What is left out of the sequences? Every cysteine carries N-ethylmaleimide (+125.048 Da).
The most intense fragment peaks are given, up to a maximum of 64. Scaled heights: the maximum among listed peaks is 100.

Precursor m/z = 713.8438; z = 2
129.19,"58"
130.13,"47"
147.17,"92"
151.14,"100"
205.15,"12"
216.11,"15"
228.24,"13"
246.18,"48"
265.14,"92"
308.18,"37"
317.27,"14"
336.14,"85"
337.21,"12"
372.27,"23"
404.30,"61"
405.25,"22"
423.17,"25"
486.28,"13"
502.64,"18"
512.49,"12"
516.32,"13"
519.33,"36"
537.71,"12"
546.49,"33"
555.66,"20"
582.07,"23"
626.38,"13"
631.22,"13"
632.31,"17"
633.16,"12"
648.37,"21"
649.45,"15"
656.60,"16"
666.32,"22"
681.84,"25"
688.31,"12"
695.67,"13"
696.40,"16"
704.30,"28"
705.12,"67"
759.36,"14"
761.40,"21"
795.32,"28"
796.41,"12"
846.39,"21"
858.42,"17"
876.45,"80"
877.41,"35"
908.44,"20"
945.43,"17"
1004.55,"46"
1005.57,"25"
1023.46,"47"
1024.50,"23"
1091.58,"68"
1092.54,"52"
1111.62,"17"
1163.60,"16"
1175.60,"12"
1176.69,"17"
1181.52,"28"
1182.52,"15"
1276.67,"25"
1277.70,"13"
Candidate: not identified
Precursor neutral mass: 1425.673 Da

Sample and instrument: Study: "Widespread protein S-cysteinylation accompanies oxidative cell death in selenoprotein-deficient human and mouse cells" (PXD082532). The study covers Homo sapiens and Mus musculus. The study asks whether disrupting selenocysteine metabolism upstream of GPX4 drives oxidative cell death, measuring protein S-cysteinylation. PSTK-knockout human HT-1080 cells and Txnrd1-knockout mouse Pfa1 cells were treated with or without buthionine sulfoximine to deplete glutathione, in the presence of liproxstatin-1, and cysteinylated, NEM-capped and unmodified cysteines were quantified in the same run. Recorded for this sample: extract: in-gel tryptic digest. Digest: trypsin. Spectra were acquired by HCD fragmentation; the instrument was Orbitrap Fusion Lumos. MS2 resolution: low (0.5 m/z tolerance).